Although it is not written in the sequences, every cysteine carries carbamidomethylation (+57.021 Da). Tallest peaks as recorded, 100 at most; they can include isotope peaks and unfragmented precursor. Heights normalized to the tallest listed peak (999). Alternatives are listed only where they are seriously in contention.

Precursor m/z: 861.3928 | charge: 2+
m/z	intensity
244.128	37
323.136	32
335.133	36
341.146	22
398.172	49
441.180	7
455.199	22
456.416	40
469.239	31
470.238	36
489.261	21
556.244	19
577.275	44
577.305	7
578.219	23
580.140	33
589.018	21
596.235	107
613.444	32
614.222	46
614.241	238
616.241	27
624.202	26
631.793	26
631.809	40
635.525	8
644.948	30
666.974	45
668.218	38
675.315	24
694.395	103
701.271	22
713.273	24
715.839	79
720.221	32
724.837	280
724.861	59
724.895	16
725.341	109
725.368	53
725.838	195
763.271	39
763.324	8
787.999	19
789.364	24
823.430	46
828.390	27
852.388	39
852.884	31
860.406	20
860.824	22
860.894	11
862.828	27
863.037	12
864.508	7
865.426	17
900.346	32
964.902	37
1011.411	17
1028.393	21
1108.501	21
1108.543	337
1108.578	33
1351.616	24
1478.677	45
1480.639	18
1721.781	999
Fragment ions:
- 244.128: y(2)
- 469.239: y(4)
- 694.395: y(6)
- 823.430: y(7)
- 1108.543: y(10)
- 1351.616: y(13)
- 724.837: y(14)++
- 789.364: y(15)++
- 614.241: b(7)
- 1028.393: b(11)
- 1478.677: b(15)
- 715.839: y(14)-H2O++
- 596.235: b(7)-H2O
- 852.388: precursor-H2O++
- 1721.781: precursor
- 341.146: EPGG internal
- 725.341: y(14)++ M+1
- 852.884: precursor-H2O++ M+1
Sequences that fit:
1. GSEPGGEPGMEPKPQPQ 0.99
PTMs: none; Formula: C72H112N20O27S; Bonds covered: 8 of 16; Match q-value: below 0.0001; Species: Brucella abortus

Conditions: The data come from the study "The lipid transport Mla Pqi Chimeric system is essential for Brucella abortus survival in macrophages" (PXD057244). The material is from Brucella abortus. Sample details: material: cell lysate; extract: Strep-tag affinity pull-down of MpcA (MagStrep XT beads). The protein sample was treated with trypsin for digestion. The spectra were recorded on timsTOF Pro.